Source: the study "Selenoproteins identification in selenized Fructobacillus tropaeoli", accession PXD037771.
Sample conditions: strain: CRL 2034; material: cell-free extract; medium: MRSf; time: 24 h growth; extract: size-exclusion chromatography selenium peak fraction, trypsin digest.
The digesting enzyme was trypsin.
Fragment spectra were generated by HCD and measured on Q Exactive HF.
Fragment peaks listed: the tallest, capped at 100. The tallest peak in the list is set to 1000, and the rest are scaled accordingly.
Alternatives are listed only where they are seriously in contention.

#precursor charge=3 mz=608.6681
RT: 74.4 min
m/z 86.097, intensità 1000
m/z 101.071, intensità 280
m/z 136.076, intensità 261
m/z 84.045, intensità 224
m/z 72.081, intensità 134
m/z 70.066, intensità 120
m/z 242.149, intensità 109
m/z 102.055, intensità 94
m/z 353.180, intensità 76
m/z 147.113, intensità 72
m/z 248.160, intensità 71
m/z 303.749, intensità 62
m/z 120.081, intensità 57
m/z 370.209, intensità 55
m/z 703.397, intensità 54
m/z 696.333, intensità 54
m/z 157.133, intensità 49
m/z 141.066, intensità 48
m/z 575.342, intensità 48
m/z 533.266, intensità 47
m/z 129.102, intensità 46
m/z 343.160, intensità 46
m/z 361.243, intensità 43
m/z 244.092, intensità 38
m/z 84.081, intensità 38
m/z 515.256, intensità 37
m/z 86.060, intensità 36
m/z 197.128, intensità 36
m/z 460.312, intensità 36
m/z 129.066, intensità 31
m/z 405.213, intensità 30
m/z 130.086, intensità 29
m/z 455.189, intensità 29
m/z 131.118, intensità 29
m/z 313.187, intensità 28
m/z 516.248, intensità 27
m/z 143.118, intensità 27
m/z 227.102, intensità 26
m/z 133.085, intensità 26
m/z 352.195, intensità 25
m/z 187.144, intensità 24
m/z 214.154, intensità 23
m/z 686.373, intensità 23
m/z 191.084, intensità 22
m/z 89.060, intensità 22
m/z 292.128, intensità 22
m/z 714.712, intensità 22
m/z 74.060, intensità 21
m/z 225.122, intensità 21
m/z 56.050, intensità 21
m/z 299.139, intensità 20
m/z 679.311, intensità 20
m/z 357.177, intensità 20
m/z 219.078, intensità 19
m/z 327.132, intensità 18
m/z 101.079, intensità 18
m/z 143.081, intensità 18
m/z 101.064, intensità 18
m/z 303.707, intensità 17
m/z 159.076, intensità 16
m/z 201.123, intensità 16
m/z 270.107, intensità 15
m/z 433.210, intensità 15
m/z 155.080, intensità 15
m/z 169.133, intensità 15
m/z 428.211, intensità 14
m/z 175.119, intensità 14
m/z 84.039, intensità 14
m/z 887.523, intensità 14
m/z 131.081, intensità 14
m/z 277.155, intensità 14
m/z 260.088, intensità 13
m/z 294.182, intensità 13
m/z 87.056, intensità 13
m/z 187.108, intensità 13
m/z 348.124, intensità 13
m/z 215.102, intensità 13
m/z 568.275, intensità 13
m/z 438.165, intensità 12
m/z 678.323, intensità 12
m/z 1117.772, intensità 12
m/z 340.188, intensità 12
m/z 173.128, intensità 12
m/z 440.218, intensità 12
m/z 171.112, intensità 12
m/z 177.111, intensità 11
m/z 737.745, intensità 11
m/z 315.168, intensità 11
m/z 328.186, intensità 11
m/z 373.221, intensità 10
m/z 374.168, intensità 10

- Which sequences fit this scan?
  QLQYYLQALQDVLTK [0.99]

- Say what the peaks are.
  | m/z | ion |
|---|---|
| 147.11 | y1 |
| 74.06 | y1^2 |
| 248.16 | y2 |
| 361.24 | y3 |
| 460.31 | y4 |
| 575.34 | y5 |
| 703.40 | y6 |
| 887.52 | y8 |
| 242.15 | b2 |
| 370.21 | b3 |
| 533.27 | b4 |
| 696.33 | b5 |
| 129.10 | y1-18 |
| 130.09 | y1-17 |
| 686.37 | y6-17 |
| 225.12 | b2-17 |
| 352.20 | b3-18 |
| 353.18 | b3-17 |
| 515.26 | b4-18 |
| 516.25 | b4-17 |
| 678.32 | b5-18 |
| 679.31 | b5-17 |
| 101.07 | a1 |
| 214.15 | a2 |
| 187.11 | int(DV-28) |
| 215.10 | int(DV) |
| 244.09 | int(QD) |
| 277.16 | int(YL) |
| 292.13 | int(QY) |
| 299.14 | int(YY-28) |
| 313.19 | int(LQA) |
| 327.13 | int(YY) |
| 328.19 | int(DVL) |
| 343.16 | int(QDV) |
| 357.18 | int(LQD) |
| 405.21 | int(LQY) |
| 428.21 | int(ALQD) |
| 440.22 | int(YYL) |
| 455.19 | int(QYY) |
| 568.28 | int(LQYY) |
| 72.08 | imm V |
| 84.05 | imm Q-17 |
| 84.08 | imm K-17 |
| 86.10 | imm L/I |
| 136.08 | imm Y |

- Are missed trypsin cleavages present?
  No, none.

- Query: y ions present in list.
  y1, y2, y3, y4, y5, y6 and y8.

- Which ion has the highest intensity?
  The ion imm L/I accounts for m/z 86.097: the immonium ion of leucine or isoleucine.